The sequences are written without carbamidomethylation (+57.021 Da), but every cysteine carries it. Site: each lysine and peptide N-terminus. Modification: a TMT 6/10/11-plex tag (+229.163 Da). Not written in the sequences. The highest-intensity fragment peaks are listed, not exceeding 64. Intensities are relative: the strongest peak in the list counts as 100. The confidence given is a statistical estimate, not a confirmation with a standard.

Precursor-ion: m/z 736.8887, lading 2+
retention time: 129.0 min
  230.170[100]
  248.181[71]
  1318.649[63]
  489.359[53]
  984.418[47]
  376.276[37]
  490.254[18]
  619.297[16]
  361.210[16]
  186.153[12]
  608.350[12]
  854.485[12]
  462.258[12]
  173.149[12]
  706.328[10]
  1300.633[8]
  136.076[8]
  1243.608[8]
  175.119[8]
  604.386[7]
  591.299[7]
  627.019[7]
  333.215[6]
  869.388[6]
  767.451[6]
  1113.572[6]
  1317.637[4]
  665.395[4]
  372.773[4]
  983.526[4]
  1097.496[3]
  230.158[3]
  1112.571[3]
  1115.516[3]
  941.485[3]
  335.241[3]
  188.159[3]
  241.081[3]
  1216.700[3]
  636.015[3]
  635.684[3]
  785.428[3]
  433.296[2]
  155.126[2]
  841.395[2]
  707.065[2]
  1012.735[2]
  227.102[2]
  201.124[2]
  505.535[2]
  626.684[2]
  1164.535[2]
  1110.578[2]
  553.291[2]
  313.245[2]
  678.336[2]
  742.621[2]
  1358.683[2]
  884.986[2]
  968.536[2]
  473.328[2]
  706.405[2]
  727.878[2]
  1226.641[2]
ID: MEESYDLK (prob. 99%)
Mods: only the fixed ones | Chemical formula: C59[13C]8H107N11[15N]2O21S | Theoretical neutral mass: 1471.7634 Da | Error: -0.4 ppm | Matched intensity: 57% | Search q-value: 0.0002 | From protein: Serpin B4 (SERPINB4, P48594) | Protein positions: 289-296 | Neutral mass: 1471.763 Da
Peaks accounted for: {"Imm-Y": 136.08, "cleaved tag": 230.17, "a1": 333.22, "b1": 361.21, "y1": 376.28, "a2": 462.26, "y2": 489.36, "b2": 490.25, "a3": 591.30, "y3": 604.39, "b3": 619.30, "a4": 678.34, "b4": 706.33, "precursor-H2O(2+)": 727.88, "y4": 767.45, "a5": 841.40, "y5": 854.49, "b5": 869.39, "y6": 983.53, "b6": 984.42, "b7": 1097.50, "y7": 1112.57}

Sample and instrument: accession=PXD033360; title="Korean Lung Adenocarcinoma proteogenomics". This one is from Homo sapiens. Experimental condition: material: lung tissue; clinical group: never-smoker lung adenocarcinoma without EGFR or ALK alteration; extract: tryptic peptides, high-pH reversed-phase fraction, global proteome; fraction: 1. Cleavage enzyme: trypsin. The fragmentation method was HCD, and the measurements were made on Q Exactive.